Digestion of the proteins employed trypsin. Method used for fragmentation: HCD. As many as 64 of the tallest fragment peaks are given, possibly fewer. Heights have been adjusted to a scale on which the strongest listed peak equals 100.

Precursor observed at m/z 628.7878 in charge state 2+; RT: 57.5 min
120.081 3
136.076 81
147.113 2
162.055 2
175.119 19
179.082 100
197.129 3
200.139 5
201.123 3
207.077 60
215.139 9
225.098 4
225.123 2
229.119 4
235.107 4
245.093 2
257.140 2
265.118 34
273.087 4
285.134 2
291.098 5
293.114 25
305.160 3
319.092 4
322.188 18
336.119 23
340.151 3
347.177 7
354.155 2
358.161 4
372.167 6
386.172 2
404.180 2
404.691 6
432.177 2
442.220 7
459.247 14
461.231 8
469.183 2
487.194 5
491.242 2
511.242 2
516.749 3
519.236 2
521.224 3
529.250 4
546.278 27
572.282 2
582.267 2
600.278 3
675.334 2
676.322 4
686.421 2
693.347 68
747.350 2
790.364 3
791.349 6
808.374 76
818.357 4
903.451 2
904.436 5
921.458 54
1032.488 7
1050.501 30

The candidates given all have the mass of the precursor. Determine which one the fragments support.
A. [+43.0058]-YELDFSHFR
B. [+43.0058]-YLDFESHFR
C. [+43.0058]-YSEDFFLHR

Answer: A
b and y ion matches: 13 for A, 7 for B and 3 for C.

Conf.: confident
Ion assignments:
F immonium 120.08
Y immonium 136.08
y1 175.12
a1 179.08
internal LD-CO 201.12
b1 207.08
internal SH 225.10
internal LD 229.12
internal FS 235.11
internal HF-CO 257.14
internal HF 285.13
y2-NH3 305.16
y2 322.19
b2 336.12
internal ELD-H2O 340.15
y5^2 347.18
internal FSH-H2O 354.16
internal ELD 358.16
internal FSH 372.17
y6^2 404.69
y3-NH3 442.22
y3 459.25
y7^2 461.23
internal DFSH 487.19
y8-H2O^2 516.75
internal FSHF 519.24
y4-NH3 529.25
y4 546.28
y5-H2O 675.33
y5-NH3 676.32
y5 693.35
y6-H2O 790.36
y6-NH3 791.35
y6 808.37
y7-H2O 903.45
y7-NH3 904.44
y7 921.46
y8-H2O 1032.49
y8 1050.50